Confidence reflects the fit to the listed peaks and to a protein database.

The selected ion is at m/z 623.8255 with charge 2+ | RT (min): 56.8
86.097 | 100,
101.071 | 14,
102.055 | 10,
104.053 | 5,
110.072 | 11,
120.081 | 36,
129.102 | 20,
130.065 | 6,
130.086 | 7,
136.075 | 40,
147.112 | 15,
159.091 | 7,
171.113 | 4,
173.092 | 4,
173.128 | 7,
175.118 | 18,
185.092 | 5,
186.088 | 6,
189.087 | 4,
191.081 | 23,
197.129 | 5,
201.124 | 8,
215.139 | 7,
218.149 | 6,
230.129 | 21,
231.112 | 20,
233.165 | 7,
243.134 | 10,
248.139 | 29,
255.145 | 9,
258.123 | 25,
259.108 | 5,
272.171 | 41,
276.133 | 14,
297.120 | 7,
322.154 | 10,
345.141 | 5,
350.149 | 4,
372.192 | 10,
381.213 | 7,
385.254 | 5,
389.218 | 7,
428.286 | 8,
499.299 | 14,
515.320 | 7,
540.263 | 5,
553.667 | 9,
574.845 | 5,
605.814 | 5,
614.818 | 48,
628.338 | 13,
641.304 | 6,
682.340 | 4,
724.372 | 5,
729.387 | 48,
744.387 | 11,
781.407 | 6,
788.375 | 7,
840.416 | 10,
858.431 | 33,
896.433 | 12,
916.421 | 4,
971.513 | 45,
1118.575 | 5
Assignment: QFLETENLPR
Confidence: almost certain
Formula: C55H87N15O18 | Error: +0.9 ppm | Cleavages seen: 9 of 9 | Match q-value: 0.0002 | Precursor neutral mass: 1245.636 Da | Order not fixed by the main ion series: none
Peak labels:
175.118: y1
272.171: y2
385.254: y3
499.299: y4
628.338: y5
729.387: y6
858.431: y7
971.513: y8
1118.575: y9
276.133: b2
389.218: b3
255.145: y2-NH3
840.416: y7-H2O
258.123: b2-H2O
259.108: b2-NH3
372.192: b3-NH3
101.071: a1
248.139: a2
614.818: parent-H2O(2+)
215.139: LE-CO internal
243.134: LE internal
345.141: TEN internal
86.097: imm L/I
102.055: imm E
120.081: imm F
Further peaks fit a co-eluting peptide: YWDVTAEYAK/2 at m/z 623.29, with y1 147.112, y2 218.149, b2 350.149, y3 381.213, y6 682.340, y7 781.407, y8 896.433

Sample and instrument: Digestion protease: trypsin. MS instrument: Q Exactive HF-X | fragmentation: HCD.